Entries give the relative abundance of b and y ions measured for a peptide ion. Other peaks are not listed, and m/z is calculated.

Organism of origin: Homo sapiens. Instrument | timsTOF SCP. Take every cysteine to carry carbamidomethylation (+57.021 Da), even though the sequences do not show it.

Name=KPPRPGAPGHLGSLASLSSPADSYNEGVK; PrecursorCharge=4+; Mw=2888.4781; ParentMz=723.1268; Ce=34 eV
ProductMz  intensity  Annotation
--------------------------------
303.20     0.63       y3
432.25     0.38       y4
498.28     0.65       b10^2+
540.25     0.89       y10^2+
546.29     0.60       y5
583.77     1.00       y11^2+
626.85     0.63       b13^2+
683.39     0.61       b14^2+
709.35     0.27       y6
718.91     0.58       b15^2+
762.43     0.39       b16^2+
796.38     0.37       y7
818.97     0.47       b17^2+
862.48     0.12       b18^2+
906.00     0.49       b19^2+
911.41     0.27       y8
982.45     0.46       y9
990.04     0.43       b21^2+
1045.01    0.49       y21^2+
1079.50    0.43       y10
1166.53    0.41       y11
1253.56    0.28       y12
$$$$

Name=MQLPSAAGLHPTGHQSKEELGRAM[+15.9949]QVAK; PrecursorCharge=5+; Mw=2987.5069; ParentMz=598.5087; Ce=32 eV
ProductMz  intensity  Annotation
--------------------------------
260.11     0.88       b2
317.22     1.00       y3
373.19     0.63       b3
557.28     0.71       b5
592.31     0.17       y5
663.35     0.42       y6
819.45     0.90       y7
864.45     0.50       y15^2+
935.97     0.57       b18^2+
992.01     0.53       y18^2+
$$$$

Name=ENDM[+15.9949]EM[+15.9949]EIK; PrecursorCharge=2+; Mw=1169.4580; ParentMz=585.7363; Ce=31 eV
ProductMz  intensity  Annotation
--------------------------------
260.20     0.58       y2
359.12     0.42       b3
389.24     0.91       y3
506.16     0.40       b4
536.27     1.00       y4
665.32     0.24       y5
927.38     0.50       y7
1024.36    0.62       b8
$$$$

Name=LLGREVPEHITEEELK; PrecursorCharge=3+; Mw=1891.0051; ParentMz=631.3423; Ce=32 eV
ProductMz  intensity  Annotation
--------------------------------
227.18     0.15       b2
260.20     0.70       y2
440.30     0.56       b4
499.76     0.62       y8^2+
516.29     0.91       b9^2+
518.28     0.66       y4
569.34     0.39       b5
572.83     0.85       b10^2+
612.81     1.00       y10^2+
623.35     0.71       b11^2+
668.41     0.47       b6
687.87     0.67       b12^2+
748.37     0.96       y6
752.39     0.88       b13^2+
816.92     0.70       b14^2+
861.46     0.62       y7
889.97     0.48       y15^2+
894.50     0.64       b8
998.52     0.44       y8
1031.56    0.74       b9
$$$$

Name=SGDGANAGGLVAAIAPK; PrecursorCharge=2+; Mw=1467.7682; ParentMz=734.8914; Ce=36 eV
ProductMz  intensity  Annotation
--------------------------------
502.19     0.57       b6
669.43     0.82       y7
782.51     0.89       y8
967.59     0.82       y11
1081.64    1.00       y12
1154.58    0.77       b14
$$$$

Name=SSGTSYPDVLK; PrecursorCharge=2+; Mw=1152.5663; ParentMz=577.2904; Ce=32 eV
ProductMz  intensity  Annotation
--------------------------------
232.09     0.01       b3
260.20     0.05       y2
333.14     0.09       b4
359.27     0.11       y3
420.17     0.02       b5
474.29     0.05       y4
571.34     1.00       y5
583.24     0.02       b6
680.29     0.01       b7
734.41     0.35       y6
795.32     0.01       b8
821.44     0.80       y7
894.38     0.02       b9
922.49     0.18       y8
979.51     0.47       y9
1007.47    0.01       b10
1066.54    0.03       y10
$$$$

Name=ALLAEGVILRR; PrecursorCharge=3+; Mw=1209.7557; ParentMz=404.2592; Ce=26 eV
ProductMz  intensity  Annotation
--------------------------------
166.11     0.02       y2^2+
279.20     0.30       y4^2+
328.73     0.20       y5^2+
331.22     0.16       y2
357.24     0.22       y6^2+
421.76     0.28       y7^2+
444.30     0.04       y3
457.28     1.00       y8^2+
513.82     0.57       y9^2+
557.39     0.18       y4
570.37     0.20       y10^2+
713.48     0.13       y6
842.52     0.12       y7
913.56     0.08       y8
$$$$

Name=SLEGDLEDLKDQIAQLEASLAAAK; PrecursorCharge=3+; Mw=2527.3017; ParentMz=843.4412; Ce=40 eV
ProductMz  intensity  Annotation
--------------------------------
330.17     0.27       b3
387.19     0.22       b4
473.31     0.39       y5
502.21     0.43       b5
560.34     0.77       y6
608.29     0.34       b11^2+
631.38     0.19       y7
672.32     0.36       b12^2+
744.34     0.22       b7
760.42     0.20       y8
778.94     0.36       y15^2+
835.48     0.31       y16^2+
859.37     1.00       b8
873.50     0.12       y9
1001.56    0.15       y10
1072.60    0.29       y11
1164.60    0.36       y22^2+
$$$$